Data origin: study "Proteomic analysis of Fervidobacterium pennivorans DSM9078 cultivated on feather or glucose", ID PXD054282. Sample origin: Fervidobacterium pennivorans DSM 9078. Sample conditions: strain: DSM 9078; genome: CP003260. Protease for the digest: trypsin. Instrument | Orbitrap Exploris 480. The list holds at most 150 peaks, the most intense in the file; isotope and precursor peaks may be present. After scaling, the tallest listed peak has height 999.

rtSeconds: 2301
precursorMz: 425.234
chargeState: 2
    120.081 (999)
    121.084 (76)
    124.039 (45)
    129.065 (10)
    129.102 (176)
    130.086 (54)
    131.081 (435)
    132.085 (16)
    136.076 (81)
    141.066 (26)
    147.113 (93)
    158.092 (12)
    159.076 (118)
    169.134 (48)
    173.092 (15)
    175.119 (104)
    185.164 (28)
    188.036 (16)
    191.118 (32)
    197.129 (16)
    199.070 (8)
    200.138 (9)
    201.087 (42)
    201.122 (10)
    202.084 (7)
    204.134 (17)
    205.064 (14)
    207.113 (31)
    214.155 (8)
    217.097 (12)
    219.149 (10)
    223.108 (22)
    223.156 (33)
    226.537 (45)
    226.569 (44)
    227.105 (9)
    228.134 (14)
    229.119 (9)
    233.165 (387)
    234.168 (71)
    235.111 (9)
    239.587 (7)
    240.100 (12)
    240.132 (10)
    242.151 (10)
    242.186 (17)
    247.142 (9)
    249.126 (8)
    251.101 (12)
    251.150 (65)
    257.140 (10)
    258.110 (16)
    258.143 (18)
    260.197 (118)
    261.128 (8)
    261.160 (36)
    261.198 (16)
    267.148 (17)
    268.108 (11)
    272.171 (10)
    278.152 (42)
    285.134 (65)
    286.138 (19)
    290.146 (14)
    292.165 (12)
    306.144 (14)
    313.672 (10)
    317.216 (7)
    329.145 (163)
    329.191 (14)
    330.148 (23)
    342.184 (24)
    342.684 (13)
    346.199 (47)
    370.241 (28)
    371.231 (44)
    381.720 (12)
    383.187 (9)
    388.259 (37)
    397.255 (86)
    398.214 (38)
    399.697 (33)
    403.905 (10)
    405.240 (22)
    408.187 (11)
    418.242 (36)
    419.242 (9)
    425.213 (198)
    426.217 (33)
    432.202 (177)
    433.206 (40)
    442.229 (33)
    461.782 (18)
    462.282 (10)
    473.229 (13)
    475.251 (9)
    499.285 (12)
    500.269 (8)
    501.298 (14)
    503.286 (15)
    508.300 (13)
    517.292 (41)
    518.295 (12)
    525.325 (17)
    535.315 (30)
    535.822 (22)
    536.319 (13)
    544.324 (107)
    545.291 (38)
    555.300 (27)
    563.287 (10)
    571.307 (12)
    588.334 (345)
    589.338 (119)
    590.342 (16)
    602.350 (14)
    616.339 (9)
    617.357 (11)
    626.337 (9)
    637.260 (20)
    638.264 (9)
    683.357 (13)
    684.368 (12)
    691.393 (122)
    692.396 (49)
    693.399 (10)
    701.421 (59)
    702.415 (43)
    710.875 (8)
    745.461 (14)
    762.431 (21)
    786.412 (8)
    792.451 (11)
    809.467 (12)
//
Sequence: SAFFHIK
Confidence: 0.99
Alternatives: n/a
PTMs: none
Theoretical neutral mass: 848.4545 Da
Backbone bonds with an ion: 6 of 6
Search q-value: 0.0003
Taxon: Fervidobacterium pennivorans
Neutral mass: 848.453 Da
Residues whose order the peaks leave open: none
Assigned peaks: 120.081: imm F; 121.084: imm F 13C; 129.102: y1-H2O; 130.086: y1-NH3; 131.081: a2; 132.085: a2 13C; 141.066: b2-H2O; 147.113: y1; 159.076: b2; 223.156: internal HI-CO; 242.186: y2-H2O; 251.150: internal HI; 257.140: internal FH-CO; 260.197: y2; 261.198: y2 13C; 278.152: a3; 285.134: internal FH; 286.138: internal FH 13C; 306.144: b3; 346.199: y5++; 381.720: y6++; 397.255: y3; 432.202: internal FFH; 433.206: internal FFH 13C; 544.324: y4; 691.393: y5; 692.396: y5 13C; 693.399: y5 13C2; 762.431: y6